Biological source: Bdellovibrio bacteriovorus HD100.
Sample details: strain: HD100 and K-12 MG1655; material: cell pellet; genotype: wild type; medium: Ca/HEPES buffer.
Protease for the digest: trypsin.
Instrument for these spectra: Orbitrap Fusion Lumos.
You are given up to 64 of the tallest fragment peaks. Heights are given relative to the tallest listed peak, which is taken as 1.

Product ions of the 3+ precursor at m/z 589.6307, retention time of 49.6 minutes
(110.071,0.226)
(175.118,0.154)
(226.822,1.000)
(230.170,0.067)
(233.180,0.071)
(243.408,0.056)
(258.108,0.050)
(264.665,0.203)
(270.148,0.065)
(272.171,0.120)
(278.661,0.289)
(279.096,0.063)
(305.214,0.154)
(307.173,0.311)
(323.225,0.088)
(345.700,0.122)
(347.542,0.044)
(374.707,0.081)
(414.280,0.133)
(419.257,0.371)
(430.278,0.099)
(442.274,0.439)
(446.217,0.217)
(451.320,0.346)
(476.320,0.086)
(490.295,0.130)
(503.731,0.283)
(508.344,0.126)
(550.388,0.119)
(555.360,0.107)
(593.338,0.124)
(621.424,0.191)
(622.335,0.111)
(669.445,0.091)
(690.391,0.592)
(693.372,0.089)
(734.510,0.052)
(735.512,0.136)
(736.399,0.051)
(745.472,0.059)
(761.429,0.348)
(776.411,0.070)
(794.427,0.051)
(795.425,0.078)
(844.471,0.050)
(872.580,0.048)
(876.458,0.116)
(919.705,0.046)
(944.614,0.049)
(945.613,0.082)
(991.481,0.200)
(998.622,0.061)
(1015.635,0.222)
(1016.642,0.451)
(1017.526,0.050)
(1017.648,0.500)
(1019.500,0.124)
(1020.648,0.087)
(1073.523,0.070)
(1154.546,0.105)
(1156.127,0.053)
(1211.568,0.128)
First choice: (+304.21)-NHGYDDAPYAALR
Posterior probability: 0.99
Mods: a TMTpro tag on the N-terminus
Chemical formula: C72[13C]7H116N20[15N]2O24
Calculated mass: 1765.8708 Da
Precursor error: -0.3 ppm
Backbone bonds with an ion: 10 of 12
Protein match: Pmm protein (pmm, Q6MRQ8)
Observed mass: 1765.870 Da
Stretches of unproven order: A10-L12
Annotation: 110.07 is H immonium, 175.12 is y1, 270.15 is b2-NH3(2+), 278.66 is b2(2+), 305.21 is intact tag, 307.17 is b3(2+), 345.70 is y6(2+), 419.26 is b1, 430.28 is y4, 446.22 is b5(2+), 503.73 is b6(2+), 593.34 is y5, 690.39 is y6, 761.43 is y7, 876.46 is y8, 991.48 is y9, 1154.55 is y10, 1211.57 is y11